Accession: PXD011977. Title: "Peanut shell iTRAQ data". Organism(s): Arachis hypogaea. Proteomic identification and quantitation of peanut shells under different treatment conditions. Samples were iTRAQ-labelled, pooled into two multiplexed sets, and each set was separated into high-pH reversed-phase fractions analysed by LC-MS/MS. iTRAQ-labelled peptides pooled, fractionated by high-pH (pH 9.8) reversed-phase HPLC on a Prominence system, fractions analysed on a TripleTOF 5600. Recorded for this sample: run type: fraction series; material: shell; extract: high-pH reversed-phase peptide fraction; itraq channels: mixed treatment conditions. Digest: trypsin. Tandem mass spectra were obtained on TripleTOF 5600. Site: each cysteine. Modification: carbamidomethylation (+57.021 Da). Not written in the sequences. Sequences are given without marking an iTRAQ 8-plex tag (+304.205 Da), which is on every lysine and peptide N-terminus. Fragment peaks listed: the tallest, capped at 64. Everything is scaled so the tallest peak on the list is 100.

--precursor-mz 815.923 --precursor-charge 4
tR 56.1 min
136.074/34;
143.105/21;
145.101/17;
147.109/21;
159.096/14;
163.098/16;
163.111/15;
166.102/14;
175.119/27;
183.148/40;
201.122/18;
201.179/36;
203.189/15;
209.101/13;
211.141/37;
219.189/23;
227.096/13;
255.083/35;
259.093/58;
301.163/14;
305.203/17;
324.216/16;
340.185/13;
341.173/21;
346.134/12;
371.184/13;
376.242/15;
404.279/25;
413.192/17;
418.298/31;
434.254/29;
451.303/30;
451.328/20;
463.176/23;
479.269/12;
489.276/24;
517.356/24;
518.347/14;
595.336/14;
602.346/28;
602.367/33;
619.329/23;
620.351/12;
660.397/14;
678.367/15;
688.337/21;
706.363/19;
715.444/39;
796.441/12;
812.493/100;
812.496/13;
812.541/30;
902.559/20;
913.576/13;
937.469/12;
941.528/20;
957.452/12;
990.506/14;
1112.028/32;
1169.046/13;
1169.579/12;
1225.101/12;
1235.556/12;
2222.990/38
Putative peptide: EGQSPWYDNLCRPVTDLLPLIASGVR (confidence 90%)
Chemical formula: C138[13C]7H230N39[15N]O43S; Explained intensity: 21%; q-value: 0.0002; Source protein: Uncharacterized protein (Ahy_A04g017076, A0A445D9V9)
Annotation: 715.444 y7, 136.074 immonium Y, 602.367 y6, 1112.028 b16²⁺, 434.254 b1, 175.119 y1, 489.276 y5, 619.329 b3, 706.363 b4, 678.367 a4, 812.496 y8, 1225.101 b18²⁺